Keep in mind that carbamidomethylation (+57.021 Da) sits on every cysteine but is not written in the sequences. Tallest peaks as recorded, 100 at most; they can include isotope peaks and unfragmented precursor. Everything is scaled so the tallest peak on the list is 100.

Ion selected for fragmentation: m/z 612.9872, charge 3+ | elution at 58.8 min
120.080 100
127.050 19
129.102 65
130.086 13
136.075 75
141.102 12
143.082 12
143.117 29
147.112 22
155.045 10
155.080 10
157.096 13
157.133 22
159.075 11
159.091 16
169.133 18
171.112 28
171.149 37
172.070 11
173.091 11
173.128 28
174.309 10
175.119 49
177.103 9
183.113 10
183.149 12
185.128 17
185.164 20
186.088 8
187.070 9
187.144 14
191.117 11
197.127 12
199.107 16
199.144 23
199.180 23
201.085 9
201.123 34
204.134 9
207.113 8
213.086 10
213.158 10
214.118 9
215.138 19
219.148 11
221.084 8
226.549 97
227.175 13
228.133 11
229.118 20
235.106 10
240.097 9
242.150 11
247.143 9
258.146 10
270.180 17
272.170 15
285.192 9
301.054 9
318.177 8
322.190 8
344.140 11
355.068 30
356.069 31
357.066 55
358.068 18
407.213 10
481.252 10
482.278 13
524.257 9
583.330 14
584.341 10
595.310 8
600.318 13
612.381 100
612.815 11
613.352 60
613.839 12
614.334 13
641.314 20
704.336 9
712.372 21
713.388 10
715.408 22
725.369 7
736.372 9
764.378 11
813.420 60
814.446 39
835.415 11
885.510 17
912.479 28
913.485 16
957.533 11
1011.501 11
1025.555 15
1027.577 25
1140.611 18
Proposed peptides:
#1 GNPTVEVDIVTETGLHR (probable)
Elemental formula: C78H129N23O28; Theoretical neutral mass: 1835.9377 Da; Precursor error: +1.1 ppm; Bond coverage: 9 of 16; Neutral mass: 1835.940 Da
Fragment assignments:
155.045,b2-NH3
172.070,b2
175.119,y1
407.213,y7++
482.278,y4
583.330,y5
712.372,y6
813.420,y7
912.479,y8
913.485,y8 M+1
1025.555,y9
1140.611,y10

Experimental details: Digestion enzyme: trypsin. MS/MS on Orbitrap Exploris 480, fragmentation by HCD.